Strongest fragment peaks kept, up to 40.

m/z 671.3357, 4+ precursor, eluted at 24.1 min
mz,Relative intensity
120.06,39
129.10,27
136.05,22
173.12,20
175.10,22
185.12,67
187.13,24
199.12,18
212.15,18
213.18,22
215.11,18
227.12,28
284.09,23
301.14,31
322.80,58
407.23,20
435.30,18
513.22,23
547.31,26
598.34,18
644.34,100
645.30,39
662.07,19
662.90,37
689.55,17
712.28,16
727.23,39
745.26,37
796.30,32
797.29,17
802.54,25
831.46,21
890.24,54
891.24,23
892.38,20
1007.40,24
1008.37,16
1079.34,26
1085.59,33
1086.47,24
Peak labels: {"120.06": "imm F", "136.05": "imm Y", "175.10": "y1+", "185.12": "a2+", "213.18": "b2+", "322.80": "y5++", "513.22": "b4+", "547.31": "y4+", "644.34": "y5+", "645.30": "y5+ iso1", "689.55": "y11++", "745.26": "y6+", "796.30": "b7+", "797.29": "b7+ iso1", "802.54": "y13++", "1007.40": "y8+", "1008.37": "y8+ iso1", "1079.34": "b10+", "1085.59": "y19++"}
Peptide call: VIYHPEGPEGPEQELDFTPPFKR (99%)
Modified residues: none
Theoretical neutral mass: 2681.3126 Da
Explained intensity: 56%
Bonds covered: 10 of 22
Residues the ladder does not order: V1-I2, Y3-H4, P5-G7, P8-G10, P11-E12, Q13-L15, D16-F17, P20-K22

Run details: Organisms in this study: Drosophila melanogaster and Homo sapiens. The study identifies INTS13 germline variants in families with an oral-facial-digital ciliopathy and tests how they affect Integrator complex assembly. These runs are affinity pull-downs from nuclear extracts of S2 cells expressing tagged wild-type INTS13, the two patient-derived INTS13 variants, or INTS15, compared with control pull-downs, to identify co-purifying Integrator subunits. Sample details: strain: S2. The enzyme used for digestion was trypsin. MS instrument: Orbitrap Fusion. Fragments were measured at unit resolution, so match them within 0.5 m/z.